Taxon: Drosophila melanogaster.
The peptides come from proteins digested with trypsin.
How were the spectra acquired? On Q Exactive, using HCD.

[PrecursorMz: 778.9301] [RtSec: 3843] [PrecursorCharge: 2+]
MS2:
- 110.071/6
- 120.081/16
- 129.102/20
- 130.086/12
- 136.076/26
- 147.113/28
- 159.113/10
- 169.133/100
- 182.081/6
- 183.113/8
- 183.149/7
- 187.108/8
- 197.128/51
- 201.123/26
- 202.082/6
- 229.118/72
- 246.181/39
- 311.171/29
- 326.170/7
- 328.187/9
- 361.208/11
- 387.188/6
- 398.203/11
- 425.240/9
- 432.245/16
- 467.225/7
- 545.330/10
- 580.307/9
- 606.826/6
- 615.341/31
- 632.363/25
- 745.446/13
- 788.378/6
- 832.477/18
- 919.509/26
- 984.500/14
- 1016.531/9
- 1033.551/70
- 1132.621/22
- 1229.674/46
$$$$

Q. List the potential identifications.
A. {"LDVPVNSSLSLADVK": 0.99}

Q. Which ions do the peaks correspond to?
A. 147.113 y1 +K | 246.181 y2 +V | 361.208 y3 +D | 432.245 y4 +A | 545.330 y5 +L | 632.363 y6 +S | 745.446 y7 +L | 832.477 y8 +S | 919.509 y9 +S | 1033.551 y10 +N | 1132.621 y11 +V | 1229.674 y12 +P | 615.341 y12²⁺ | 229.118 b2 +LD | 328.187 b3 +V | 425.240 b4 +P | 129.102 y1-H2O | 130.086 y1-NH3 | 1016.531 y10-NH3 | 606.826 y12-NH3²⁺ | 201.123 a2 | 169.133 internal VP-CO | 197.128 internal VP | 202.082 internal NS | 311.171 internal PVN | 387.188 internal SLAD | 398.203 internal PVNS

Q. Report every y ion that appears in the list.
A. y1, y2, y3, y4, y5, y6, y7, y8, y9, y10, y11 and y12.

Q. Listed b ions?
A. b2, b3 and b4.

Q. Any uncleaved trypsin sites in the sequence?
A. It has none.

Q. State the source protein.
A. ATP-citrate synthase (Q6AWP8), residues 152 to 166 (shared; other genes: 1).